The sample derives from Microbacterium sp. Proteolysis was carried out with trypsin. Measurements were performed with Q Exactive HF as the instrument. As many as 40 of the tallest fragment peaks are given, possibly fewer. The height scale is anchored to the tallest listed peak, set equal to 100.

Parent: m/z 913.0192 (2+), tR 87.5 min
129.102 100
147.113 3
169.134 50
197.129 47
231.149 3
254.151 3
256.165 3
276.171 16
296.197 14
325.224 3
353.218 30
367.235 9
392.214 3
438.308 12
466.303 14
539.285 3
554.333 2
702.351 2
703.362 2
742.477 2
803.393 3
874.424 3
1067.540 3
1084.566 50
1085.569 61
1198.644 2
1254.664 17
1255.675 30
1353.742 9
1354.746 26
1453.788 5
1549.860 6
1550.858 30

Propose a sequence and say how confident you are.
FKPVVGLPLATYFSGTK - 99%

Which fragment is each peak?
y1-H2O: 129.102
y1: 147.113
internal-VVG: 256.165
b2: 276.171
internal-PVV: 296.197
internal-KPV: 325.224
internal-PVVG: 353.218
internal-VGLP: 367.235
y4: 392.214
internal-PVVGL: 466.303
y5: 539.285
b5-NH3: 554.333
y6: 702.351
y7: 803.393
y8: 874.424
y10-NH3: 1067.540
y10: 1084.566
y10 isotope: 1085.569
y12: 1254.664
y13: 1353.742
y15: 1549.860

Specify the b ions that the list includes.
b2.

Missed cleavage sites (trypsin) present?
Missed cleavages: none.